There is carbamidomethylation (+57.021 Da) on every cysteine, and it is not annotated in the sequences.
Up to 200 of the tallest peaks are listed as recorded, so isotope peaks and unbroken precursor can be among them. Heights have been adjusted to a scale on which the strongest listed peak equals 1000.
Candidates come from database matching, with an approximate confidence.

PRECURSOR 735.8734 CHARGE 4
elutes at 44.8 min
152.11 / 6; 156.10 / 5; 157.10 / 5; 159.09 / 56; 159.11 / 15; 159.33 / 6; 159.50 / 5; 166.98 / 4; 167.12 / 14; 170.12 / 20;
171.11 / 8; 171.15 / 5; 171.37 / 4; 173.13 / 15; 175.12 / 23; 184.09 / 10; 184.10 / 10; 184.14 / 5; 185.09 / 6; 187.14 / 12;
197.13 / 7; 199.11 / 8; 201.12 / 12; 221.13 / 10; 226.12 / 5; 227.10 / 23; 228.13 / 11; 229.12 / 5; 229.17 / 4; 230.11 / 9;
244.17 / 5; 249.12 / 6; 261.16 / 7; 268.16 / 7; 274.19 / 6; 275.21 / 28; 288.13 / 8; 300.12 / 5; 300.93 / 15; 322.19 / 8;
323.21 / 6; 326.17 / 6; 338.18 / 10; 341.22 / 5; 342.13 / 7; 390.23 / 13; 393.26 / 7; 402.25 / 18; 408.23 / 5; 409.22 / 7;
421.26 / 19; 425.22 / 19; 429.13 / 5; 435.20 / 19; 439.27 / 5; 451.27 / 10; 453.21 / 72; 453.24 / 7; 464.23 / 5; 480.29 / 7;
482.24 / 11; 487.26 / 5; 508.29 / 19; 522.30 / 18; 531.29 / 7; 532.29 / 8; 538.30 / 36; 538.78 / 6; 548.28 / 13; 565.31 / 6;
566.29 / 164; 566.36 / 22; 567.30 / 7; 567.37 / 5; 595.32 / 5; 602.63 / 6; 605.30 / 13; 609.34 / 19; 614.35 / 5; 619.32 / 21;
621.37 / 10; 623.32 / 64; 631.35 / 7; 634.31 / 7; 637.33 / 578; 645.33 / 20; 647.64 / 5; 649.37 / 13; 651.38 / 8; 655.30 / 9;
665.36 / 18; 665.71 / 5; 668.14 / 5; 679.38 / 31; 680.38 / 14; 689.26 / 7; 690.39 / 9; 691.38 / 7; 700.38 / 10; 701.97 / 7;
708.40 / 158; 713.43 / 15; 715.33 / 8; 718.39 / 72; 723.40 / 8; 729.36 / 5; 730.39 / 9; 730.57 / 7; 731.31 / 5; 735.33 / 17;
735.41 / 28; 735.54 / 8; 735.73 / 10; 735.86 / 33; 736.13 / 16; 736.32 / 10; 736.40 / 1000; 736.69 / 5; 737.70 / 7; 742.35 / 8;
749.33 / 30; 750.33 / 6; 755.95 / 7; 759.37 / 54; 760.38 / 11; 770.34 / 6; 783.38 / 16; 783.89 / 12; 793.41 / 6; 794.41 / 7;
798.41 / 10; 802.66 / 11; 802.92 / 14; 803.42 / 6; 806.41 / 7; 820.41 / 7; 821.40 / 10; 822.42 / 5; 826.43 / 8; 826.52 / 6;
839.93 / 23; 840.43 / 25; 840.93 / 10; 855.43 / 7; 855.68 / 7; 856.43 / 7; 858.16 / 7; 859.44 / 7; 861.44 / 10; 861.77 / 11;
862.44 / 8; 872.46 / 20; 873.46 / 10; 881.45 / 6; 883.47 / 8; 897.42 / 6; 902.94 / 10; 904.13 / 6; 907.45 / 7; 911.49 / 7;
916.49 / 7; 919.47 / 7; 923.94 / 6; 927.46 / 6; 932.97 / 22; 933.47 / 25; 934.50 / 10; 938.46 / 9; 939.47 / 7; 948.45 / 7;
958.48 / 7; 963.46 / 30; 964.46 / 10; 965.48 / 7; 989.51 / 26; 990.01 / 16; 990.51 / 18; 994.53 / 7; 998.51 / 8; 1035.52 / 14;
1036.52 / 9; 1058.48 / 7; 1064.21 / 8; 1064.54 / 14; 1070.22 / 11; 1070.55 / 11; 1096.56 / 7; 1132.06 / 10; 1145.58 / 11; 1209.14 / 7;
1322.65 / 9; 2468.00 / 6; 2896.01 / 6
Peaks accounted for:
b5: 566.29
b4: 453.21
W immonium: 159.09
a5: 538.30
b6: 679.38
y7: 963.46
y6: 749.33
y2: 275.21
b17 2+: 989.51
b15 2+ 13C: 840.43
b16 2+ 13C: 933.47
b15 2+: 839.93
b16 2+: 932.97
b4-H2O: 435.20
a4: 425.22
b17 2+ 13C2: 990.51
b14 2+: 783.38
b17 2+ 13C: 990.01
a2: 173.13
b6 13C: 680.38
b5-H2O: 548.28
y3: 390.23
b2: 201.12
b14 2+ 13C: 783.89
y7 2+: 482.24
b19-NH3 2+: 1145.58
y7 13C: 964.46
y13 2+: 902.94
b15 2+ 13C2: 840.93
y12 2+: 821.40
y14 2+: 938.46
a6: 651.38
b5 13C: 567.30
y5: 634.31
y8 2+: 538.78
y6 13C: 750.33
y4-H2O: 487.26
Proposed sequence: ISDHLLPSTTAYHEIWIK[hydroxyisobutyryl]DEDDKK [0.90]
Mods: hydroxyisobutyrylation on K18
Calculated monoisotopic mass: 2939.4553 Da
Matched intensity: 20%
Bond coverage: 15 of 23
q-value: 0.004
Residues the ladder does not order: I1-S2, D3-H4, P7-T10, H13-E14, E20-D21

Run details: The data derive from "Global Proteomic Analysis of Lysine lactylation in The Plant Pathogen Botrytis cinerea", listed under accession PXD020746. The sample was digested using trypsin. How were the spectra acquired? On Q Exactive HF, using HCD.